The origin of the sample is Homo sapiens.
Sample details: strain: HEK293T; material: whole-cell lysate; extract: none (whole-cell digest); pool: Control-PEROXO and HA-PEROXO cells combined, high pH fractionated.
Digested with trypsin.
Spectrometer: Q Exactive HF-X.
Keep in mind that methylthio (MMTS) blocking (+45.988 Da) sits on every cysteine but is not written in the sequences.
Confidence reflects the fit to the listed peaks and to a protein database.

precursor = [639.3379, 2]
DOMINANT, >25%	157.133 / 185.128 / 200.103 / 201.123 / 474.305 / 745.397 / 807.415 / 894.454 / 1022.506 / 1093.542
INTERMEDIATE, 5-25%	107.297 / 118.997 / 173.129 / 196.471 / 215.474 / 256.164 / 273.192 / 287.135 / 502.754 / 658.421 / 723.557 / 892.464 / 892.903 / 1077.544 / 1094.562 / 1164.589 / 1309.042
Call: LAAQSCALSLVR, secure
Monoisotopic mass: 1276.6632 Da
Error: -1.5 ppm
Explained intensity: 68%
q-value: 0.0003
From protein: ATP-dependent RNA helicase A (DHX9, Q08211)
Position in protein: 237-248
Measured neutral mass: 1276.661 Da
Order taken from the database: A7-L8, S9-R12
Identified fragments: 157.133 is a2 | 173.129 is internal LS-CO | 185.128 is b2 | 200.103 is internal AQ | 201.123 is internal LS | 256.164 is b3 | 287.135 is internal AQS | 474.305 is y4 | 502.754 is y9-H2O(2+) | 658.421 is y6 | 807.415 is y7 | 894.454 is y8 | 1022.506 is y9 | 1093.542 is y10 | 1164.589 is y11